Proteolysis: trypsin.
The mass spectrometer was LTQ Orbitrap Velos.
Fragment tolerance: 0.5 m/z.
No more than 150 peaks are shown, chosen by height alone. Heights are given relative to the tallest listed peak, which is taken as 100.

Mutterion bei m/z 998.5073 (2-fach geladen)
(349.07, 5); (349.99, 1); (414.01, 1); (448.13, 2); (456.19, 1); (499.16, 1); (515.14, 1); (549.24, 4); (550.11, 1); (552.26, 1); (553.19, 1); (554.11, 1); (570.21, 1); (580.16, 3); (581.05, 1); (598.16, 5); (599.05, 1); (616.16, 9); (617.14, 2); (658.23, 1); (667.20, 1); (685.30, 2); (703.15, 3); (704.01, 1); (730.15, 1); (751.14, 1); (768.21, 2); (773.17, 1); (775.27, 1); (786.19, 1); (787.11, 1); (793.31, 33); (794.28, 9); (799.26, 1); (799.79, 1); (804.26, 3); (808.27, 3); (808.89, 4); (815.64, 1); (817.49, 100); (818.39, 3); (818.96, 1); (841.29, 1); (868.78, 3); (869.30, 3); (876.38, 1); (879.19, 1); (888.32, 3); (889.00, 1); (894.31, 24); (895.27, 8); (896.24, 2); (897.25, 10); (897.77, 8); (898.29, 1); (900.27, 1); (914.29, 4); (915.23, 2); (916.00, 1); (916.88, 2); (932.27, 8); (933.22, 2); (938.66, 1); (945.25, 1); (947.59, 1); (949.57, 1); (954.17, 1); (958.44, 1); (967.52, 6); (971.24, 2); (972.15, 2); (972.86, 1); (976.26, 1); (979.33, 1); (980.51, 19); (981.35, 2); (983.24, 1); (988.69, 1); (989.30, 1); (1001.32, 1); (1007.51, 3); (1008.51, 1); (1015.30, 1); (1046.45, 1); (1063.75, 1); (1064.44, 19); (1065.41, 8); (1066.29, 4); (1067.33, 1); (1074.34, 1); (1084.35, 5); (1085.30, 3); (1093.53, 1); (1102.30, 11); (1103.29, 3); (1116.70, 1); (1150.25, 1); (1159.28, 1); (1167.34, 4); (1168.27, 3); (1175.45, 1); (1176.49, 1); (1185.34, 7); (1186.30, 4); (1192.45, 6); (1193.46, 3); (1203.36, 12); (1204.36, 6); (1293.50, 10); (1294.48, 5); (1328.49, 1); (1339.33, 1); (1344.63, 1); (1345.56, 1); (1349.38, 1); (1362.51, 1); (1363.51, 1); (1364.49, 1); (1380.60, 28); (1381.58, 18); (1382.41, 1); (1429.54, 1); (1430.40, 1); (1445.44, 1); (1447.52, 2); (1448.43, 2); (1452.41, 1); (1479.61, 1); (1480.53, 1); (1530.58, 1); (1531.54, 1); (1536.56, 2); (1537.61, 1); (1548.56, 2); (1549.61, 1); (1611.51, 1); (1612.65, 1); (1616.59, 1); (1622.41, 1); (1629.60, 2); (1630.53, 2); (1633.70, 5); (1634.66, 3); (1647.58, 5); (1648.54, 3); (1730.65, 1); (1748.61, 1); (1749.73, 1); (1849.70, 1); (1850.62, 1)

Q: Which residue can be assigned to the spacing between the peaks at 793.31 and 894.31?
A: The gap is 101.00, which matches threonine (T), residue mass 101.05.

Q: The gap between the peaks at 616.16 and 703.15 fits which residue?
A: The match is serine (S): gap 86.99, residue mass 87.03.

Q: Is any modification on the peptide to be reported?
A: The answer is no.

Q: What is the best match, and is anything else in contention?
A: {"TTGCPGVSTQGLTPFTVTTK": "very high"}

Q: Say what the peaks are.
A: 349.07 [y3] | 549.24 [y5] | 550.11 [y5 isotope] | 598.16 [b7-H2O] | 599.05 [b7-H2O isotope] | 616.16 [b7] | 617.14 [b7 isotope] | 703.15 [b8] | 704.01 [b8 isotope] | 793.31 [y7] | 794.28 [y7 isotope] | 804.26 [b9] | 808.27 [y16-H2O++] | 817.49 [y16++] | 868.78 [y17++] | 888.32 [y18-H2O++] | 894.31 [y8] | 895.27 [y8 isotope] | 897.25 [y18++] | 914.29 [b10-H2O] | 932.27 [b10] | 933.22 [b10 isotope] | 971.24 [b11-H2O] | 972.15 [b11-NH3] | 1007.51 [y9] | 1008.51 [y9 isotope] | 1064.44 [y10] | 1065.41 [y10 isotope] | 1084.35 [b12-H2O] | 1102.30 [b12] | 1103.29 [b12 isotope] | 1185.34 [b13-H2O] | 1192.45 [y11] | 1193.46 [y11 isotope] | 1203.36 [b13] | 1204.36 [b13 isotope] | 1293.50 [y12] | 1294.48 [y12 isotope] | 1380.60 [y13] | 1381.58 [y13 isotope] | 1536.56 [y15] | 1537.61 [y15 isotope] | 1633.70 [y16] | 1634.66 [y16 isotope] | 1647.58 [b17] | 1648.54 [b17 isotope]

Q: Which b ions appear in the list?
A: b7, b8, b9, b10, b12, b13 and b17.

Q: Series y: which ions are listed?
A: y3, y5, y7, y8, y9, y10, y11, y12, y13, y15, y16, y17 and y18.

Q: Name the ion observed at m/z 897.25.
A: m/z 897.25 is due to y18++, that is, the last 18 residues (GCPGVSTQGLTPFTVTTK), charge 2+.